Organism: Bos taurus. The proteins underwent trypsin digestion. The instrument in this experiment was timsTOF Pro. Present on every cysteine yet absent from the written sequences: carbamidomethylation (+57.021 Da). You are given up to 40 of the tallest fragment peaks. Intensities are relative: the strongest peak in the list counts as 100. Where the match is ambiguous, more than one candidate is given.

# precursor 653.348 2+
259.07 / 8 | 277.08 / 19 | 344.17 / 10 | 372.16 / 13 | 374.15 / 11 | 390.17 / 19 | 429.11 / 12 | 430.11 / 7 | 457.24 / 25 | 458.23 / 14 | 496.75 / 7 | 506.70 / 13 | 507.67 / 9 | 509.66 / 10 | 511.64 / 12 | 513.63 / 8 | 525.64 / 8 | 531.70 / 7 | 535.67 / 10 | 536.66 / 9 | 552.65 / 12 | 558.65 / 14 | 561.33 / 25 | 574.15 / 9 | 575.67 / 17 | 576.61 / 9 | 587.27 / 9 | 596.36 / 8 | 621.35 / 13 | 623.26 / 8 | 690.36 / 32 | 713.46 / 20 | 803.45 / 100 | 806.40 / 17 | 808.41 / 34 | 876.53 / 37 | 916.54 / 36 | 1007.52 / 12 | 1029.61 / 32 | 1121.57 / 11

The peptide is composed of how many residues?
The peptide is 11 residues long.

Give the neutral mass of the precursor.
By the relation M = (m/z − 1.00728) × 2, M is 1304.681 Da.

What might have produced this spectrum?
EM(ox)IILETALEK - 99%

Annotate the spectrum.
b2-H2O 259.07 | b2 277.08 | b3-H2O 372.16 | b3 390.17 | y5 561.33 | precursor-CH4SO++ 621.35 | y6 690.36 | y7 803.45 | y8 916.54 | y9 1029.61

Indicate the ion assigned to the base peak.
m/z 803.45 is labelled y7, which refers to the last 7 residues (LETALEK), charge 1+.